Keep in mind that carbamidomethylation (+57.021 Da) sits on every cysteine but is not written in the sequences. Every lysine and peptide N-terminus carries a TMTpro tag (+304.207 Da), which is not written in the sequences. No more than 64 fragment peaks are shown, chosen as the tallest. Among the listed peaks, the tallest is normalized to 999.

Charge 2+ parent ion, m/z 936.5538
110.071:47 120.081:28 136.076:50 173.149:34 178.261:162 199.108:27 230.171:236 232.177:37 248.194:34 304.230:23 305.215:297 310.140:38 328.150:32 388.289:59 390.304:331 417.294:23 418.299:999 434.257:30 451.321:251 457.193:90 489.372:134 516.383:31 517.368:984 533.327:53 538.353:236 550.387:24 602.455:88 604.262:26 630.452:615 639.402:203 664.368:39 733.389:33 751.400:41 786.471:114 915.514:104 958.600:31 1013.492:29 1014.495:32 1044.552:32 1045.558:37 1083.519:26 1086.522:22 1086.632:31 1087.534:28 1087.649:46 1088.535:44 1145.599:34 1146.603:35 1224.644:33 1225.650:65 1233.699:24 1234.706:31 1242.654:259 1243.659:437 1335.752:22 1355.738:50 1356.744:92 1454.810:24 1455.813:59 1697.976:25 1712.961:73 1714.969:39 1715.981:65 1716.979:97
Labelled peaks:
- imm. F, 120.081
- internal PT, 199.108
- cleaved tag, 305.215
- internal PTE-H2O, 310.140
- internal PTE, 328.150
- a1+, 390.304
- b1+, 418.299
- y1+, 451.321
- internal PTEE, 457.193
- a2+, 489.372
- b2+, 517.368
- y2+, 538.353
- a3+, 602.455
- internal PTEEF, 604.262
- b3+, 630.452
- y3+, 639.402
- y4+, 786.471
- y5+, 915.514
- y6+, 1044.552
- y6+ isotope, 1045.558
- b7+, 1086.632
- y7+, 1145.599
- y7+ isotope, 1146.603
- y8-H2O+, 1224.644
- b8+, 1233.699
- b8+ isotope, 1234.706
- y8+, 1242.654
- y9+, 1355.738
- y10+, 1454.810
Peptide call: LVLPTEEFTSK
Confidence: confident
Modifications: only the fixed ones
Calculated mass: 1871.0901 Da
Precursor error: +1.6 ppm
Matched intensity: 70%
Bond coverage: 10 of 10
Protein's organism: Mus musculus
Measured neutral mass: 1871.093 Da
Residues the ladder does not order: none

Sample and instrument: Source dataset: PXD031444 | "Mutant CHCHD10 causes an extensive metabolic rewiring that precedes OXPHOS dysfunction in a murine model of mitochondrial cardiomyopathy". Species of origin: Mus musculus. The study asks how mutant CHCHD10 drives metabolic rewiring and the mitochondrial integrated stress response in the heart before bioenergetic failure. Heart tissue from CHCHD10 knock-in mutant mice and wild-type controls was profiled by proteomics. Sample details: material: heart. Digestion: trypsin. Acquisition details: instrument Orbitrap Fusion Lumos, fragmentation HCD.